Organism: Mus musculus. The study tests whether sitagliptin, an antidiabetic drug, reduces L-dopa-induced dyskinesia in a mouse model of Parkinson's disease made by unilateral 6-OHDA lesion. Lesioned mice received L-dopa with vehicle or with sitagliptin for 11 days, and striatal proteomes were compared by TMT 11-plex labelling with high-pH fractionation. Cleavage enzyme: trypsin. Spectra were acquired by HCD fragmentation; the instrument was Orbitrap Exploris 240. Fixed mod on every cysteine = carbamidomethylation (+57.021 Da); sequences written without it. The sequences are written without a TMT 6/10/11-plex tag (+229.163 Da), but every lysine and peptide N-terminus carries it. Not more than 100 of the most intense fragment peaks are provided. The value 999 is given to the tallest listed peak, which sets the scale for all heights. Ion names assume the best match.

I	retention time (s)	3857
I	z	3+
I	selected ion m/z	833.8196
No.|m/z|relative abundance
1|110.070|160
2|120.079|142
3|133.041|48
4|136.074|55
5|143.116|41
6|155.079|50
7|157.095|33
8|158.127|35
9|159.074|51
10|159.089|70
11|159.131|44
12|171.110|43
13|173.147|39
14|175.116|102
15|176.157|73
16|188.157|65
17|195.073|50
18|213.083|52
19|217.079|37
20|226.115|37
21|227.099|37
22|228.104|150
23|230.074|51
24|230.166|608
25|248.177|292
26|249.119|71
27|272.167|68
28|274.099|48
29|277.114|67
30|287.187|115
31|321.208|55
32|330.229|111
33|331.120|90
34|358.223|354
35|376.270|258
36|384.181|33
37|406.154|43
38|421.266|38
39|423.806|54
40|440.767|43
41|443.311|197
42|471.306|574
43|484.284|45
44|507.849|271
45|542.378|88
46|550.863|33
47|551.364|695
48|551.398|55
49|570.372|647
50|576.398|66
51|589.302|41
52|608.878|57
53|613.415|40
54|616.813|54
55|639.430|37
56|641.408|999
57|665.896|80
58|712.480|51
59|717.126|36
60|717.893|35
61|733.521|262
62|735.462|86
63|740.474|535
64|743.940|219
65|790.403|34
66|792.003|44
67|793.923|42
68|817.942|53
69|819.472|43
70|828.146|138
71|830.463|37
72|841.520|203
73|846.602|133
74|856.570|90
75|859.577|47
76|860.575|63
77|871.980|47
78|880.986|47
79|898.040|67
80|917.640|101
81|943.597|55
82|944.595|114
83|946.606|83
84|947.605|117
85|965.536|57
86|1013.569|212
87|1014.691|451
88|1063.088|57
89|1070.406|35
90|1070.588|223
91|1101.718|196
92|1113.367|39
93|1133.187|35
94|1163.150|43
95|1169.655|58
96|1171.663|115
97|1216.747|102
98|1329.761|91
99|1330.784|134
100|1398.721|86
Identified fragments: 376.270 is y1 +K, 733.521 is y2 +K, 846.602 is y3 +L, 423.806 is y3++, 917.640 is y4 +A, 1014.691 is y5 +P, 507.849 is y5++, 1101.718 is y6 +S, 551.364 is y6++, 1216.747 is y7 +D, 608.878 is y7++, 1330.784 is y8 +N, 665.896 is y8++, 743.940 is y10++ +GV, 965.536 is y15++, 287.187 is b1 +G, 358.223 is b2 +A, 471.306 is b3 +I, 570.372 is b4 +V, 641.408 is b5 +A, 740.474 is b6 +V, 841.520 is b7 +T, 1013.569 is b9 +GD, 1070.588 is b10 +G, 1169.655 is b11 +V, 1398.721 is b13 +ND, 871.980 is y13-NH3++, 330.229 is a2, 443.311 is a3, 542.378 is a4, 613.415 is a5, 712.480 is a6, 828.146 is prec-NH3+++, 143.116 is internal VA-CO, 157.095 is internal GV, 159.074 is internal TG, 171.110 is internal VA, 230.074 is internal ND, 274.099 is internal TGD, 331.120 is internal TGDG, 639.430 is internal PALK, 230.166 is cleaved tag
Best candidate: GAIVAVTGDGVNDSPALKK
Confidence: high, 99%
Other candidates: none
Modified residues: only the fixed ones; Elemental formula: C102[13C]12H194N25[15N]3O33; Calculated mass: 2498.4677 Da; Precursor error: -12.3 ppm; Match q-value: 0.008; Observed mass: 2498.437 Da; Residues whose order the peaks leave open: G8-D9